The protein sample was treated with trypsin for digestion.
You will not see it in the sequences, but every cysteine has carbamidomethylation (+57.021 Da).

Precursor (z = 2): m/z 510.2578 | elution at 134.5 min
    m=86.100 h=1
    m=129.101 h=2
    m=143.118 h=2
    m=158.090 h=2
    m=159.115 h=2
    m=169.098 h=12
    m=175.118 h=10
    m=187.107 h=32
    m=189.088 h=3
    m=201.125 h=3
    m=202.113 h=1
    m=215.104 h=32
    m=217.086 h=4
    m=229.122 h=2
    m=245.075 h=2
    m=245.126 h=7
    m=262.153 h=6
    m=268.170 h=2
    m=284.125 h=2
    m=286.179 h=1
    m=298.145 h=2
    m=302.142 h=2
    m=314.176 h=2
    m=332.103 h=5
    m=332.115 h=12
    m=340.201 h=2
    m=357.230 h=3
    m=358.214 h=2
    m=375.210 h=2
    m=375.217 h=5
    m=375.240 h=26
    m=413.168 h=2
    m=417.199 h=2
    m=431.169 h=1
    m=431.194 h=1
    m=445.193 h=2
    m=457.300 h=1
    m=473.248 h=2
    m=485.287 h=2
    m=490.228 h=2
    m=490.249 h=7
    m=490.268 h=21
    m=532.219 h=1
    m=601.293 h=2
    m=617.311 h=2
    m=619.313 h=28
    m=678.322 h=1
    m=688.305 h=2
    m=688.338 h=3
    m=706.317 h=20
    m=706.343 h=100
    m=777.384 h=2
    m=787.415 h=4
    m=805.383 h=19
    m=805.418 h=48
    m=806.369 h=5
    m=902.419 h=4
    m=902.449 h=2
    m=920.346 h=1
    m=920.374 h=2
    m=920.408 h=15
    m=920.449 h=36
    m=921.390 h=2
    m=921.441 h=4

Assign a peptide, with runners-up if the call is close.
VDVSEDLSR
Conf.: high

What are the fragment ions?
y6 at 706.343 | y7 at 805.418 | y8 at 920.449 | b2 at 215.104 | a2 at 187.107 | y5 at 619.313 | y3 at 375.240 | y4 at 490.268 | SED internal at 332.115 | y1 at 175.118 | y2-NH3 at 245.126 | y2 at 262.153 | SE internal at 217.086 | y8 isotope at 921.441 | y7-H2O at 787.415 | y8-H2O at 902.419 | y6-H2O at 688.338 | LS internal at 201.125 | SE-CO internal at 189.088 | y3-H2O at 357.230 | y3-NH3 at 358.214 | SEDL internal at 445.193 | DVS-H2O internal at 284.125 | y4-NH3 at 473.248 | DVS internal at 302.142 | y5-H2O at 601.293 | DL internal at 229.122 | ED internal at 245.075 | b3 at 314.176 | y1-NH3 at 158.090 | a3 at 286.179 | imm(L/I) at 86.100

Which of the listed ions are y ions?
y1, y2, y3, y4, y5, y6, y7 and y8.